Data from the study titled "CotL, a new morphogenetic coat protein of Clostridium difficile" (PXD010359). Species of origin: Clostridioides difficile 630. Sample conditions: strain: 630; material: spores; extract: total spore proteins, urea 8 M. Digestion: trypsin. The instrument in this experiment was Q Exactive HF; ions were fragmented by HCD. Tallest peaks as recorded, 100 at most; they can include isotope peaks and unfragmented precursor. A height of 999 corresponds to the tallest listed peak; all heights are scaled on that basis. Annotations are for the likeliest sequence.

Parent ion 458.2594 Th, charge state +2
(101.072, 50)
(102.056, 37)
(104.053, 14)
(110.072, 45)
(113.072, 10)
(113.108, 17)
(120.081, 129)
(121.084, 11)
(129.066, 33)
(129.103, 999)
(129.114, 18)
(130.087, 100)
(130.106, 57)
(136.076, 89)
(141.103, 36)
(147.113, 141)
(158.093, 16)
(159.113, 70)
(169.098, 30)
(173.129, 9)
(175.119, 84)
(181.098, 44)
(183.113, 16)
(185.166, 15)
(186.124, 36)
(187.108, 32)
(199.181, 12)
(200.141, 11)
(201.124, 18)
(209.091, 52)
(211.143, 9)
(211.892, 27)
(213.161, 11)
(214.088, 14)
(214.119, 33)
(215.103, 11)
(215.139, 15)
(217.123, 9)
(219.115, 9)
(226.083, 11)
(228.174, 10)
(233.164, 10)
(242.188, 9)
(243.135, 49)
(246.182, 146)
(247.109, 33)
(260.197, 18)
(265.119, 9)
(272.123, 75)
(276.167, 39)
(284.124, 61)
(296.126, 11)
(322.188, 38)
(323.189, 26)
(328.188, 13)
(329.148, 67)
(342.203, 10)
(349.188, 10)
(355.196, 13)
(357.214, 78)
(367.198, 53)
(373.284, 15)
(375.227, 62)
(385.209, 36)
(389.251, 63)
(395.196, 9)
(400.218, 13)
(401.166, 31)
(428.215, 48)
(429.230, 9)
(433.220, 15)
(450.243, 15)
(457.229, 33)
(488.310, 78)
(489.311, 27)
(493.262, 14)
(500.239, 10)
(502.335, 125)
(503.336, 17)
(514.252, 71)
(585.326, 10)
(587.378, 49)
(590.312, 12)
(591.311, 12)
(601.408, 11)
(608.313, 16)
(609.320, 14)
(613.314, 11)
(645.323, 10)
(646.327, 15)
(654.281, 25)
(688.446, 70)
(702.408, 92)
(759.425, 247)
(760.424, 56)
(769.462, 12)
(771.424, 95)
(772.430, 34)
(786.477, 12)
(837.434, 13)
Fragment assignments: 147.113 y1 +K; 246.182 y2 +V; 375.227 y3 +E; 488.310 y4 +I; 587.378 y5 +V; 702.408 y6 +D; 759.425 y7 +G; 214.119 b2 +[+57.0215]-VG; 329.148 b3 +D; 428.215 b4 +V; 130.087 y1-17; 357.214 y3-18; 129.103 a1; 186.124 a2; 400.218 a4; 185.166 internal VI-28; 187.108 internal DV-28; 213.161 internal VI; 215.103 internal DV; 215.139 internal IE-28; 243.135 internal IE; 272.123 internal GDV; 328.188 internal DVI; 342.203 internal VIE; 385.209 internal GDVI; 457.229 internal DVIE; 102.056 immonium E; 130.106 a1 M+1; 489.311 y4 M+1; 760.424 y7 M+1
First choice: [+57.0215]-VGDVIEVK
Confidence in the match: strong
PTMs: carbamidomethylation on the N-terminus
Formula: C40H70N10O14
Monoisotopic mass: 914.5073 Da
Error: -3.3 ppm
Matched intensity: 57%
From protein: Small ribosomal subunit protein uS4 (rpsD, Q18CI6)
Protein positions: 141-148
Measured neutral mass: 914.504 Da
Residues whose order the peaks leave open: none